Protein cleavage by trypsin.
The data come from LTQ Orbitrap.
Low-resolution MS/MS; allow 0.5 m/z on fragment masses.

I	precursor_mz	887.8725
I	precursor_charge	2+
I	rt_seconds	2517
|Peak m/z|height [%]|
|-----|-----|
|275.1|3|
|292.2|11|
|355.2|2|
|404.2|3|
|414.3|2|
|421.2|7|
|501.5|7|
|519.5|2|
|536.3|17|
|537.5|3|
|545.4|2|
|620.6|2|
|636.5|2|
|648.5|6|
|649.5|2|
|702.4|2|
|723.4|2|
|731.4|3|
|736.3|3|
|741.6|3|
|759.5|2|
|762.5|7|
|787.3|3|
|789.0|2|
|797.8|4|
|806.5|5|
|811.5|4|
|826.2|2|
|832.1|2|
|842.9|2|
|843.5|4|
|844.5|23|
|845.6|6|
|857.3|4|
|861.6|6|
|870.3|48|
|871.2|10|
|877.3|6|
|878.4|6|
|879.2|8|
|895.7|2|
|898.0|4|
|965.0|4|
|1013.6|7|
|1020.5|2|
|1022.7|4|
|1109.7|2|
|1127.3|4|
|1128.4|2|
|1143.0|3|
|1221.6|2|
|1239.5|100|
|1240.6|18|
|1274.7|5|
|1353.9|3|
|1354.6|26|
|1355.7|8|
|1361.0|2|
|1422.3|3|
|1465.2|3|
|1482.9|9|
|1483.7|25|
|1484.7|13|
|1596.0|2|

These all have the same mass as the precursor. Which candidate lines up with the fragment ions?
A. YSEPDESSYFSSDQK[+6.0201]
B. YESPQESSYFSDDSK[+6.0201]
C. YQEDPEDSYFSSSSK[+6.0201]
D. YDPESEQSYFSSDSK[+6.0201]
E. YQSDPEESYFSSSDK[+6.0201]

C
Counting the matched b and y ions gives 4 for A, 5 for B, 18 for C, 2 for D and 4 for E.

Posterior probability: 0.99
Fragment annotation: 275.1 [b2-NH3] | 292.2 [b2] | 404.2 [b3-NH3] | 414.3 [y4] | 421.2 [b3] | 501.5 [y5] | 536.3 [b4] | 648.5 [y6] | 649.5 [y6+i] | 762.5 [b6] | 806.5 [y14²⁺] | 811.5 [y7] | 877.3 [b7] | 1013.6 [y9] | 1109.7 [b9-H2O] | 1127.3 [b9] | 1128.4 [b9+i] | 1221.6 [y11-H2O] | 1239.5 [y11] | 1240.6 [y11+i] | 1274.7 [b10] | 1354.6 [y12] | 1355.7 [y12+i] | 1483.7 [y13] | 1484.7 [y13+i]